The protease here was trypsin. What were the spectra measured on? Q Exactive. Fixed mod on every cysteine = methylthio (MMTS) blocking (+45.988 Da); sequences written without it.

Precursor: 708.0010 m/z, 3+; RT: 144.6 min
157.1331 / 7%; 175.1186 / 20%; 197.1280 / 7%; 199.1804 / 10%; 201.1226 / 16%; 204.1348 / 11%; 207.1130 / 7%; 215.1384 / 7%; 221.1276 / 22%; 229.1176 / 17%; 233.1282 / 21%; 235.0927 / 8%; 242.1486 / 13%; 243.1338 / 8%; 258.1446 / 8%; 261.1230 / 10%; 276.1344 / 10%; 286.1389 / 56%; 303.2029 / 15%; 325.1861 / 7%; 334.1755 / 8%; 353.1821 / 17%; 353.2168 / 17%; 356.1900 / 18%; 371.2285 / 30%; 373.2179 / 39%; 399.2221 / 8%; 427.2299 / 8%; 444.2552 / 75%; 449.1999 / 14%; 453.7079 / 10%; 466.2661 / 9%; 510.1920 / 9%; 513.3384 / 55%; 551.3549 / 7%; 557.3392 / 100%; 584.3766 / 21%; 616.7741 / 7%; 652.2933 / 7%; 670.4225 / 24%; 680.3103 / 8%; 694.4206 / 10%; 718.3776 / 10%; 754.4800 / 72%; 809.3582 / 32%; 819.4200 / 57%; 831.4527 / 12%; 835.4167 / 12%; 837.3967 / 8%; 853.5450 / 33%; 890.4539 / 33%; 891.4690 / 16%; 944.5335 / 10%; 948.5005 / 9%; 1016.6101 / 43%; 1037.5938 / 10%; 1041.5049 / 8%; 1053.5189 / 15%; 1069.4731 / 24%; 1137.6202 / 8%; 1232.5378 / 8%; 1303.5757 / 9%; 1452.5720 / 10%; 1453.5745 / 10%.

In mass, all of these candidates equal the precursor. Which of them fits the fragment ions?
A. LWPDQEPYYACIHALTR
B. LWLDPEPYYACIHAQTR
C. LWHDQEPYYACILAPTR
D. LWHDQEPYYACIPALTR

C. Series b and y, matched ions: 1 for A, 1 for B, 17 for C and 15 for D.

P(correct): 0.99
Annotation:
557.3392: y5
444.2552: y4
819.4200: y7
373.2179: y3
890.4539: y8
809.3582: b6
670.4225: y6
1069.4731: b8
233.1282: internal PY-CO
175.1186: y1
356.1900: y3-NH3
1053.5189: y9
453.7079: b7(2+)
1453.5745: b11 isotope
261.1230: internal PY
1452.5720: b11
1303.5757: b10
510.1920: internal HDQE
1232.5378: b9
427.2299: y4-NH3
680.3103: b5
652.2933: b10(2+)
616.7741: b9(2+)